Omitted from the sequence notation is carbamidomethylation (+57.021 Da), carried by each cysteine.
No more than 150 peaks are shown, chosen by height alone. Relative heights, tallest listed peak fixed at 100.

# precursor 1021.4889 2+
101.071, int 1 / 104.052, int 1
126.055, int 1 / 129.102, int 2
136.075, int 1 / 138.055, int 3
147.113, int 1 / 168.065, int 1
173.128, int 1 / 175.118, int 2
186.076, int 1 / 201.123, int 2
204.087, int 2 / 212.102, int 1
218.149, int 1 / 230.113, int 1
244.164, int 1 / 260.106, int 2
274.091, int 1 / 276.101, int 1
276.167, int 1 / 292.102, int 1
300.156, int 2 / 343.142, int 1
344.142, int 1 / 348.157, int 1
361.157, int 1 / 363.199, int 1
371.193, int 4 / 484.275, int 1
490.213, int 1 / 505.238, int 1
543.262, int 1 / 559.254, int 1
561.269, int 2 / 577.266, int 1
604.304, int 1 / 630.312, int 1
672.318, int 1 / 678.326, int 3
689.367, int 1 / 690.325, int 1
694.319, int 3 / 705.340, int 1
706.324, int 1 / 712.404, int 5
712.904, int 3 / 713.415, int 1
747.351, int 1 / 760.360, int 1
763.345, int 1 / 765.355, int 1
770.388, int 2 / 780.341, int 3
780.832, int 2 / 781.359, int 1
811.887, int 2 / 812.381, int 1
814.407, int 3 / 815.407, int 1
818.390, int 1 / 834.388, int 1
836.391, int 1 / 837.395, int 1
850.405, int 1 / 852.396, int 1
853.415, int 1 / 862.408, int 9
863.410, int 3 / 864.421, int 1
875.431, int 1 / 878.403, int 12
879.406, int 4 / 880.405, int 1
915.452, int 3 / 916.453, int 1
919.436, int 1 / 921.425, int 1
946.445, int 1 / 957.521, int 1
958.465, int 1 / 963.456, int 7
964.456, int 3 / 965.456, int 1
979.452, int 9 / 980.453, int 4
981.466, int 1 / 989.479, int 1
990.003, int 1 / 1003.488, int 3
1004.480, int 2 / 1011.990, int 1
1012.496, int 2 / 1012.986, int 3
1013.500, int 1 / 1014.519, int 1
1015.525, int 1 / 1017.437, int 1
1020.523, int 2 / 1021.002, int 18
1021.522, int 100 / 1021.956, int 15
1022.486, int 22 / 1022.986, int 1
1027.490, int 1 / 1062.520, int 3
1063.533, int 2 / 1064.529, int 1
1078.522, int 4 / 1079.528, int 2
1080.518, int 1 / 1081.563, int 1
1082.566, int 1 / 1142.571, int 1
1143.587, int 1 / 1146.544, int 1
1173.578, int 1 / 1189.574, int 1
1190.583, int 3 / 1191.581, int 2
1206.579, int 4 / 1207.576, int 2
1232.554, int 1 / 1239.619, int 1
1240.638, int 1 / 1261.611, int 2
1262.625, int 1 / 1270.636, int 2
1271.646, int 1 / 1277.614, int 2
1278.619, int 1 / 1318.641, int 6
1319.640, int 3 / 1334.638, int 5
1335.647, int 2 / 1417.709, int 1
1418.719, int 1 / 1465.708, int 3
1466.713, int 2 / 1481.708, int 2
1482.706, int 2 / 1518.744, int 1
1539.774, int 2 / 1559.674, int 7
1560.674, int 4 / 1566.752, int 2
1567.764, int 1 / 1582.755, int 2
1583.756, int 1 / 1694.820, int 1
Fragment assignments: 175.118 y1, 276.167 y2, 363.199 y3, 694.319 y6, 878.403 y8, 979.452 y9, 1078.522 y10, 1206.579 y11, 1277.614 y12, 1334.638 y13, 1481.708 y14, 1582.755 y15, 921.425 y17 2+, 201.123 b2, 561.269 b5, 765.355 b7, 836.391 b8, 763.345 y7-H2O, 814.407 y8-CH4SO, 915.452 y9-CH4SO, 1014.519 y10-CH4SO, 630.312 y12-H2O 2+, 1270.636 y13-CH4SO, 1417.709 y14-CH4SO, 543.262 b5-H2O, 690.325 b6-H2O, 747.351 b7-H2O, 818.390 b8-H2O, 946.445 b9-H2O, 173.128 a2, 343.142 internal MQT-H2O, 361.157 internal MQT, 101.071 immonium Q, 104.052 immonium M, 815.407 y8-CH4SO iso1, 837.395 b8 iso1, 879.406 y8 iso1, 880.405 y8 iso2, 916.453 y9-CH4SO iso1, 980.453 y9 iso1, 1015.525 y10-CH4SO iso1, 1079.528 y10 iso1, 1207.576 y11 iso1, 1271.646 y13-CH4SO iso1, 1278.619 y12 iso1, 1335.647 y13 iso1, 1418.719 y14-CH4SO iso1, 1482.706 y14 iso1, 1583.756 y15 iso1
Peptide candidates:
* SIMQTFGAQVTPSPSM(+15.99)STR 0.60
* SIM(+15.99)QTFGAQVTPSPSMSTR 0.40

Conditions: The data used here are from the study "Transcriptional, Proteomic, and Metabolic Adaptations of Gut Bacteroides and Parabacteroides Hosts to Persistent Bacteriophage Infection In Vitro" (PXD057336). The protein sample was treated with trypsin for digestion. Which instrument and fragmentation? Orbitrap Exploris 480 and HCD.